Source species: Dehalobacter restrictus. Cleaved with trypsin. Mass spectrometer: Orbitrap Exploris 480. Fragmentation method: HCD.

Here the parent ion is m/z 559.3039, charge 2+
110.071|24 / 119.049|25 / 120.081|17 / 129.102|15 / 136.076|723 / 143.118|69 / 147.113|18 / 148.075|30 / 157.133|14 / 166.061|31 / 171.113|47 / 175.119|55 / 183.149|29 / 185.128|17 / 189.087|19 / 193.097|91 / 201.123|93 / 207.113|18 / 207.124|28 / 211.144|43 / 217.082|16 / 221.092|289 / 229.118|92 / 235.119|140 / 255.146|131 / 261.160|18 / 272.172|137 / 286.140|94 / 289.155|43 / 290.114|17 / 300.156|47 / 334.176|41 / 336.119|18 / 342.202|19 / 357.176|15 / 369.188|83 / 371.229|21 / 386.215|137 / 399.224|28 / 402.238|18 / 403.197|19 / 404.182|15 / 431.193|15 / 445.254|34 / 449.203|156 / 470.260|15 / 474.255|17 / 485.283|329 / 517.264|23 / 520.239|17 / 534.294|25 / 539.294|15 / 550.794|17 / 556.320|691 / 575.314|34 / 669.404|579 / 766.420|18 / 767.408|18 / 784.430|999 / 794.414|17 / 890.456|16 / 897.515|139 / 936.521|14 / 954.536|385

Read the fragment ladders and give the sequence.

The neutral mass calculated from the precursor m/z 559.3039 and charge 2+ is 1116.593 Da.

y ions in order from the C-terminus, measured from water plus a proton (19.018):
y1 175.119: +156.101 = R
y2 272.172: +97.053 = P
y3 386.215: +114.043 = N
y4 485.283: +99.068 = V
y5 556.320: +71.037 = A
y6 669.404: +113.084 = L/I
y7 784.430: +115.026 = D
y8 897.515: +113.085 = L/I
y9 954.536: +57.021 = G
Remainder from the last y ion to MH+: 163.06 = Y

b series from the N-terminal end, starting value H+ (1.007):
b2 221.092: +220.085 = tentatively G + Y, order unknown
b3 334.176: +113.084 = L/I
b4 449.203: +115.027 = D

For the matched peptide, YGIDLAVNPR, the calculated mass is 1116.593 Da. Caveat: nothing in these steps tells L from I.

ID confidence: very strong
Interpreted peaks: 136.076 is imm. Y, 143.118 is GI-CO internal, 157.133 is LA-CO internal, 171.113 is GI internal, 175.119 is y1, 185.128 is LA internal, 193.097 is a2, 201.123 is ID-CO internal, 221.092 is b2, 229.118 is ID internal, 255.146 is y2-NH3, 272.172 is y2, 286.140 is GID internal, 300.156 is DLA internal, 334.176 is b3, 342.202 is IDL internal, 369.188 is y3-NH3, 386.215 is y3, 399.224 is GIDL internal, 431.193 is b4-H2O, 449.203 is b4, 485.283 is y4, 539.294 is y5-NH3, 550.794 is precursor-NH3++, 556.320 is y5, 669.404 is y6, 766.420 is y7-H2O, 767.408 is y7-NH3, 784.430 is y7, 897.515 is y8, 936.521 is y9-H2O, 954.536 is y9